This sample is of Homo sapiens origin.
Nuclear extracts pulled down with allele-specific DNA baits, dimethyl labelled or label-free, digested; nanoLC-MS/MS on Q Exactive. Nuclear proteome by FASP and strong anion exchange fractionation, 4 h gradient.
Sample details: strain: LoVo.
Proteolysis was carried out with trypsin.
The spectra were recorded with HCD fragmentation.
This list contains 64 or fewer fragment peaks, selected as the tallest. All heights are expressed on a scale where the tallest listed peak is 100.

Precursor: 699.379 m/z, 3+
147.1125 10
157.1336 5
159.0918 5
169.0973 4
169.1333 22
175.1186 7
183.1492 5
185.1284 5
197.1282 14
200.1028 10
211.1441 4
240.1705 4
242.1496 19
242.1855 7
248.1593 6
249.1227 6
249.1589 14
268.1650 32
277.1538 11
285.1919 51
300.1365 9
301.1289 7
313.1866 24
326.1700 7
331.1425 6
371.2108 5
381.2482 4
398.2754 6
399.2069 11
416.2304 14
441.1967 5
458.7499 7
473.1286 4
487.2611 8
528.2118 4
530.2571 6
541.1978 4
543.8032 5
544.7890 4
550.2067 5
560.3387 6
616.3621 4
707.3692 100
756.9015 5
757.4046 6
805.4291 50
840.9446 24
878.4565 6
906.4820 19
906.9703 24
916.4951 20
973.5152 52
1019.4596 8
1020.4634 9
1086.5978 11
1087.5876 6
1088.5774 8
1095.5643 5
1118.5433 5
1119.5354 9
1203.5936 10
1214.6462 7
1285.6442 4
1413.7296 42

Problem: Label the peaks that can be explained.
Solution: 147.1125 [y1], 169.0973 [int AP], 169.1333 [int PV-CO], 183.1492 [int PL-CO], 197.1282 [int PV], 200.1028 [b3-NH3^2], 211.1441 [int PL], 248.1593 [y2], 268.1650 [b2-NH3], 285.1919 [b2], 300.1365 [int MAP], 326.1700 [int PLD], 399.2069 [b3-NH3], 416.2304 [b3], 441.1967 [int PLDD], 487.2611 [b4], 544.7890 [y10^2], 616.3621 [y6], 707.3692 [y13^2], 756.9015 [y14^2], 757.4046 [y14^2 M+1], 805.4291 [y15^2], 840.9446 [y16^2], 906.4820 [y17^2], 1088.5774 [y10], 1203.5936 [y11], 1413.7296 [y13]

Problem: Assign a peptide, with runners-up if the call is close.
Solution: (+43.01)-LKMAPVPLDDSNRPASLTK
Match probability: 0.98

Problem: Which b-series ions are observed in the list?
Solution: b2, b3 and b4.

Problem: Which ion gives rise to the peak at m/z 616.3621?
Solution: You are looking at y6 at m/z 616.3621, which corresponds to the last 6 residues (PASLTK), charge 1+.

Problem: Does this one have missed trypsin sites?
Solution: Yes, 1; the enzyme did not cut after K2.

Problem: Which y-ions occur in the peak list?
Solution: y1, y2, y6, y10, y11, y13, y14, y15, y16 and y17.